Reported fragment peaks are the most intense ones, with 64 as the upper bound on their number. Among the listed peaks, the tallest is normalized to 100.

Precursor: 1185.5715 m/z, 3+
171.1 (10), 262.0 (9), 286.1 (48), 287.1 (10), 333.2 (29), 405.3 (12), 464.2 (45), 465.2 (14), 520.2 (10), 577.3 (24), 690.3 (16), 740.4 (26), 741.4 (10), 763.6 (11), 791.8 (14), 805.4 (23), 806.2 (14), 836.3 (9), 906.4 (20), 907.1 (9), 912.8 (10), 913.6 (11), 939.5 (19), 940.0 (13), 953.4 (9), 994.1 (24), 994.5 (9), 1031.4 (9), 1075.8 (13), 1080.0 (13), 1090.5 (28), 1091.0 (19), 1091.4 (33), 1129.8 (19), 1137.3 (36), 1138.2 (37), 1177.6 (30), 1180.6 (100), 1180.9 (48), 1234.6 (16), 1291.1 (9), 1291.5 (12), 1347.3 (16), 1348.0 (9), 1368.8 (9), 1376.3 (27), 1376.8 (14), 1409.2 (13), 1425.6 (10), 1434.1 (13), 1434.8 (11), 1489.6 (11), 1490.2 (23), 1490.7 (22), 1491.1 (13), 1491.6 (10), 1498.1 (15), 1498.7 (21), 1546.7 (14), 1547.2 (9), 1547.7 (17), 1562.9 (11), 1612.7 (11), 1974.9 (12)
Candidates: {"GIDFKEDGNILGHK(+57.02)LEYNYNSHNVYIMADK": 0.50, "GIDFKEDGNILGH(+57.02)KLEYNYNSHNVYIMADK": 0.20, "GIDFKEDGNILGHKLE(+57.02)YNYNSHNVYIMADK": 0.10, "another sequence or form": 0.20}
The peaks do not settle the modification site.
Taxon: Aequorea victoria
Neutral mass: 3553.693 Da
Labelled peaks, taking the likeliest candidate:
171.1 b2
262.0 y2
286.1 b3
333.2 y3
464.2 y4
465.2 y4 13C
577.3 y5
690.3 b6
740.4 y6
741.4 y6 13C
805.4 b7
806.2 b7 13C
906.4 b23^3
912.8 b16^2
939.5 b24^3
953.4 y8
994.1 b17^2
1031.4 b26^3
1080.0 y17^2
1090.5 y9
1137.3 b29^3
1177.6 y10
1180.6 b20-18^2
1291.5 y11
1347.3 y22^2
1490.2 b25^2
1498.1 y25^2
1546.7 b26^2

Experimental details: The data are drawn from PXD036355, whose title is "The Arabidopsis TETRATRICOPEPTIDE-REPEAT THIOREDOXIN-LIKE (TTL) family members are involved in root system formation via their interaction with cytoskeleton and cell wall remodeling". The sample derives from Arabidopsis thaliana. The study examines how TTL3 and related TTL family members in Arabidopsis control lateral root formation, brassinosteroid response and cell wall properties. For proteomics, TTL3-GFP complexes were immunoprecipitated from seedlings and compared with free GFP controls to identify interacting proteins. The sample: material: seedlings (2-week-old); extract: anti-GFP immunoprecipitate. Proteolysis was carried out with trypsin. Run on Orbitrap Fusion. The fragment scans are low resolution (about ±0.5 m/z).